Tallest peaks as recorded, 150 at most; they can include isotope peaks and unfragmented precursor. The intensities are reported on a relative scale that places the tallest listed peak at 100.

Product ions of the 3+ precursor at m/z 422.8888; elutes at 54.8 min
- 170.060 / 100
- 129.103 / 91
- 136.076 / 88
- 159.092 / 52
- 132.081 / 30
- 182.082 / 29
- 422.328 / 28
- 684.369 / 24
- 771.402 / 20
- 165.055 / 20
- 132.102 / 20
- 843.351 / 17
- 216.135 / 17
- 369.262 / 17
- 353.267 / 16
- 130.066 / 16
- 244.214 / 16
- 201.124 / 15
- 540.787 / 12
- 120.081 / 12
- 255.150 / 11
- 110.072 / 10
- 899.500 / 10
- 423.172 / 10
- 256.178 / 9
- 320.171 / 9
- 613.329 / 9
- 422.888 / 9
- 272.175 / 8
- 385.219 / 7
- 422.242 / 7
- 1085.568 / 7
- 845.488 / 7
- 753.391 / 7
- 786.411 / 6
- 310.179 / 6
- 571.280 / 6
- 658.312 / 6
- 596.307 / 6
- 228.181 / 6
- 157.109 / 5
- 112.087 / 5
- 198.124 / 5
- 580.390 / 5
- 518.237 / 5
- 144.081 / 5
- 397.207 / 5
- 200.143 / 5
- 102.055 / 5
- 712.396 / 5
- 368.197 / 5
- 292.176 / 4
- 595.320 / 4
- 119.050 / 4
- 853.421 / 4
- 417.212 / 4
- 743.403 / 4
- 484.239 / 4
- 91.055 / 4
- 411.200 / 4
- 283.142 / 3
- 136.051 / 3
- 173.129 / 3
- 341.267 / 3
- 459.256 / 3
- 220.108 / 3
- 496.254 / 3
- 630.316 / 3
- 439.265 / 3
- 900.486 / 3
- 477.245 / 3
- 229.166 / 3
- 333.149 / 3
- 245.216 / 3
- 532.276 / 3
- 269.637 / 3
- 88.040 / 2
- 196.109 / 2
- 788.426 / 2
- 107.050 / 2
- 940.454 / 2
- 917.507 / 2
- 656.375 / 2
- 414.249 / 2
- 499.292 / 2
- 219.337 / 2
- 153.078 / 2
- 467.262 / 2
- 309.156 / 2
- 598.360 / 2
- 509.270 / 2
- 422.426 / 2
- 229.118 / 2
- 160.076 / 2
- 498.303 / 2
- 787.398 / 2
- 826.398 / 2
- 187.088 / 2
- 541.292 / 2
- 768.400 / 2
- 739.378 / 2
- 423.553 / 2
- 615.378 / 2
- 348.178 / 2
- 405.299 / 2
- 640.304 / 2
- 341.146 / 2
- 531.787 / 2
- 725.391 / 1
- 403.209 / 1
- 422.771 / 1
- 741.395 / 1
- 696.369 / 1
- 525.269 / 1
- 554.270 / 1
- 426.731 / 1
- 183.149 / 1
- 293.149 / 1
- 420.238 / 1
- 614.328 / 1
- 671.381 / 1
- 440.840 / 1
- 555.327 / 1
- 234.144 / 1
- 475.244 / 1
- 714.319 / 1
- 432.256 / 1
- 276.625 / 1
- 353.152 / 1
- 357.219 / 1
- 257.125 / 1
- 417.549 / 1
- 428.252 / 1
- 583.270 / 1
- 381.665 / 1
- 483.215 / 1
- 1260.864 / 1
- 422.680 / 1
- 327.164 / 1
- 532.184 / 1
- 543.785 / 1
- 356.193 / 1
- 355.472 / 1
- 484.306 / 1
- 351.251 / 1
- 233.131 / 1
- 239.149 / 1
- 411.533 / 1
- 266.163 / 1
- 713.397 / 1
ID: WLDRLGESKY (near certain, 99%)
Chemical formula: C58H87N15O17; Calculated monoisotopic mass: 1265.6404 Da; Share of listed intensity explained: 28%; Species: Homo sapiens; Stretches of unproven order: R4-L5
Assigned peaks:
imm. D: 88.040
imm. E: 102.055
imm. R-NH3: 112.087
imm. Y: 136.076
imm. W: 159.092
y1+: 182.082
a2+: 272.175
y2-NH3+: 293.149
y2+: 310.179
int(LDR): 385.219
y3+: 397.207
precursor-NH3+++: 417.212
precursor-NH3+++ isotope: 417.549
precursor+++: 422.888
y7++: 426.731
y8-H2O++: 475.244
y8++: 484.239
int(LDRL): 498.303
y9-H2O++: 531.787
y9-NH3++: 532.276
y9++: 540.787
y9++ isotope: 541.292
b4-NH3+: 554.270
y5+: 583.270
b5+: 684.369
b6+: 741.395
b7-NH3+: 853.421
b8-NH3+: 940.454
b9+: 1085.568

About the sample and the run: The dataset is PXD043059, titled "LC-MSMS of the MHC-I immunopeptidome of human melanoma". Origin (species): Homo sapiens. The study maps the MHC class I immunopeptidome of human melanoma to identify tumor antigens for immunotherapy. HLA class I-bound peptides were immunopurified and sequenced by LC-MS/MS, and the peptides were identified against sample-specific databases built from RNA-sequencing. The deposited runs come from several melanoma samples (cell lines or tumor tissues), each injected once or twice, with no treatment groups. Sample conditions: extract: MHC class I immunoprecipitated peptides. Note that the peptides were measured with no protease digestion. MS/MS acquired on orbitrap.